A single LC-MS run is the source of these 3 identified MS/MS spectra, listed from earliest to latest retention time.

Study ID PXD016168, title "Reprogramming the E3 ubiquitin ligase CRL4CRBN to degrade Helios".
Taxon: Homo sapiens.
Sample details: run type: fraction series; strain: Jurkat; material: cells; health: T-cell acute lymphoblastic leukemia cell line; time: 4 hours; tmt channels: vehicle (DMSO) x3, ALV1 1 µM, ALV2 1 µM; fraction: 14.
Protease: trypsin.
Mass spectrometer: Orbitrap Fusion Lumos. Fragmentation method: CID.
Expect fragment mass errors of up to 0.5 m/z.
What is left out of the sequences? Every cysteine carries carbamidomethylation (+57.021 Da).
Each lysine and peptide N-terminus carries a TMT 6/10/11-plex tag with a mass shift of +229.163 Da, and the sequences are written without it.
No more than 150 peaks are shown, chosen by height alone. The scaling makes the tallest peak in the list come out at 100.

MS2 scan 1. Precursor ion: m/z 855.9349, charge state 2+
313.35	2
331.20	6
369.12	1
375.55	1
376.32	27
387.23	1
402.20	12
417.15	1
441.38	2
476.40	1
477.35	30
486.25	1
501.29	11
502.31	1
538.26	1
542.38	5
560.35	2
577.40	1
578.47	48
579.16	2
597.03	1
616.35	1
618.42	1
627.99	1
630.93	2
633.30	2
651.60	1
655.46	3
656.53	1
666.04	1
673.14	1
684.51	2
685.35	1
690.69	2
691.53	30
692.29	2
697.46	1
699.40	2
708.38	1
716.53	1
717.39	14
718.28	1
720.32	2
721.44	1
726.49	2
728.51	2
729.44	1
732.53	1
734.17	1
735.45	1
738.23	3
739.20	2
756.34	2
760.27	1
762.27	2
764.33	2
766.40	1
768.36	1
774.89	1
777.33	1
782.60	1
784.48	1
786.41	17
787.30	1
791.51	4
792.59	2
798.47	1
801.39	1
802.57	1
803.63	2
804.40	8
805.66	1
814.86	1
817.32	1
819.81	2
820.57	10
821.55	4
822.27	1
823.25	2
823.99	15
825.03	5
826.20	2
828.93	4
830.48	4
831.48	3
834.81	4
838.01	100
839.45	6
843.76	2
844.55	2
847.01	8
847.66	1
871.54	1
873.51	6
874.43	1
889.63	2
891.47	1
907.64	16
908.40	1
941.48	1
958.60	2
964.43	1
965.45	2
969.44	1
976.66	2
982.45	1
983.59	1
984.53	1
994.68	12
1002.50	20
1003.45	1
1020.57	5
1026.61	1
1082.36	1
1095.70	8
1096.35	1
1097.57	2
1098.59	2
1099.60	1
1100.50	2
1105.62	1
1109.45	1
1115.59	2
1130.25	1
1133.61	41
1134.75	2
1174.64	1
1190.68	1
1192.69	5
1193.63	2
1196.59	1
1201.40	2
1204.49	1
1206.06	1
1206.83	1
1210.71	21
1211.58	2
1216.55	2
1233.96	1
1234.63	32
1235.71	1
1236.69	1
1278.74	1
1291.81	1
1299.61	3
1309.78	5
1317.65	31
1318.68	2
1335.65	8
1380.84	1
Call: THEM(ox)YLNVM(ox)RR
Confidence in the match: high
Peaks accounted for:
691.53	y5
804.40	y6
1020.57	b6
786.41	y6-H2O
1002.50	b6-H2O
1216.55	b8-NH3
847.01	prec-H2O^2+
787.30	y6-H2O isotope
1003.45	b6-H2O isotope

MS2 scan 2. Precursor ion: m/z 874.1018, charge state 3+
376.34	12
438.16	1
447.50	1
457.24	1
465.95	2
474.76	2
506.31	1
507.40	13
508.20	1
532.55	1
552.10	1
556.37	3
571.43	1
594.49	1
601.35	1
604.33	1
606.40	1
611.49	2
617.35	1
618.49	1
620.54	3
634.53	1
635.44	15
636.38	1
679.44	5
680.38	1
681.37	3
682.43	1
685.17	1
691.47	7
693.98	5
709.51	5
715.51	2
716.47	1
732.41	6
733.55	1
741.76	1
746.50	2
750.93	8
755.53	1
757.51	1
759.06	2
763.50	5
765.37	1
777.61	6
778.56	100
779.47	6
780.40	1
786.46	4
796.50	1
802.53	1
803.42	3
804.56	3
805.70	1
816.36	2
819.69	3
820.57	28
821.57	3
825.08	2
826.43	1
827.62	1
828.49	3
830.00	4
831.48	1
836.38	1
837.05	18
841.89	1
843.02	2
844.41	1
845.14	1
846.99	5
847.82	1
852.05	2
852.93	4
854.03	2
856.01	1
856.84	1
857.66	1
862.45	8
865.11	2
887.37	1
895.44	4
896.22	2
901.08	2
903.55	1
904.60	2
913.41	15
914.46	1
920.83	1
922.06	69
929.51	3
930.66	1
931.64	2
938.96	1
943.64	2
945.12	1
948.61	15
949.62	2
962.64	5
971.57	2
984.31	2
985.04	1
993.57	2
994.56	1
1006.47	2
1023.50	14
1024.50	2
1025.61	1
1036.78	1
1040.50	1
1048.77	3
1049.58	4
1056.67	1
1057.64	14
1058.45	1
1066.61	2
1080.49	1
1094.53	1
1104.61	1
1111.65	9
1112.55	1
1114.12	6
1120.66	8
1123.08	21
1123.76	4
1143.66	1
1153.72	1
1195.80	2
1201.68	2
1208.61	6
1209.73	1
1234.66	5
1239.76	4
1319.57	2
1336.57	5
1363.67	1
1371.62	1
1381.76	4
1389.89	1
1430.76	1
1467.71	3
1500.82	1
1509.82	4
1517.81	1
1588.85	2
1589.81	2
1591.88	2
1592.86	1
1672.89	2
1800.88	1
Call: TSNFVPSSANM(ox)QYQGQQMK
Confidence in the match: very high
Peaks accounted for:
376.34	y1
507.40	y2
635.44	y3
763.50	y4
820.57	y5
948.61	y6
1111.65	y7
556.37	y7^2+
1239.76	y8
620.54	y8^2+
693.98	y9^2+
750.93	y10^2+
786.46	y11^2+
830.00	y12^2+
922.06	y14^2+
971.57	y15^2+
679.44	b4
778.56	b5
1049.58	b8
1120.66	b9
1234.66	b10
1381.76	b11
691.47	b11^2+
1509.82	b12
1672.89	b13
837.05	b13^2+
929.51	b15^2+
993.57	b16^2+
1057.64	b17^2+
1123.08	b18^2+
803.42	y5-NH3
931.64	y6-NH3
1114.12	b18-H2O^2+
913.41	y14-NH3^2+ or y14-H2O^2+
636.38	y3 isotope
680.38	b4 isotope
779.47	b5 isotope
821.57	y5 isotope
949.62	y6 isotope
1112.55	y7 isotope

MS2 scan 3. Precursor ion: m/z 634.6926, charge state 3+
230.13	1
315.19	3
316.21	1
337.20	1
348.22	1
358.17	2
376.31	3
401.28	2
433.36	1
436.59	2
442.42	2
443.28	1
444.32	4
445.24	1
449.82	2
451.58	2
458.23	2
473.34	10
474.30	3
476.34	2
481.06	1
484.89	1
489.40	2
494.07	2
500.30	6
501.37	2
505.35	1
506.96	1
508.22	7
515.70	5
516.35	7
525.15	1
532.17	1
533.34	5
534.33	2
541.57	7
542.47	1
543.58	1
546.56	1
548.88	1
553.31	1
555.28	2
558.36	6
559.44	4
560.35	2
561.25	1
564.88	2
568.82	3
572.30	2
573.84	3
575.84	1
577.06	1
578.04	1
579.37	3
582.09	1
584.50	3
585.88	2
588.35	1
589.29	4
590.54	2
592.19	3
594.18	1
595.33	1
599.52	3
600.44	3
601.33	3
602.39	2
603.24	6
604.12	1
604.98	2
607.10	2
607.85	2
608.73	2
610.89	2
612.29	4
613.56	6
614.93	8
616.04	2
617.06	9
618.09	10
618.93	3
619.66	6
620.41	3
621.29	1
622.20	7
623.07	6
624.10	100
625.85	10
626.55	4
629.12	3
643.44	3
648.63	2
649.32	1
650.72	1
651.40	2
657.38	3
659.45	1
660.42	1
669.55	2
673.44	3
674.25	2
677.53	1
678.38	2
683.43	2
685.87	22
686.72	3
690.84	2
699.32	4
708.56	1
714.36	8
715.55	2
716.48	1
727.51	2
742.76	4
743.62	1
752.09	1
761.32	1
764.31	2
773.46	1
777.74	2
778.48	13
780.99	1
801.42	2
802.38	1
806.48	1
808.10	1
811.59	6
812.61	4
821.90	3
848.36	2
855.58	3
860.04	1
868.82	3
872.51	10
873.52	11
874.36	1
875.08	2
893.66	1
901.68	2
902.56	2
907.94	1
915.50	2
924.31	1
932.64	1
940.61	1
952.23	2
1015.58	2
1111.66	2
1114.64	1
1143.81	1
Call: AEETIVPLM(ox)AEPK
Confidence in the match: high
Peaks accounted for:
376.31	y1
473.34	y2
673.44	y4
872.51	b6
474.30	y2 isotope
674.25	y4 isotope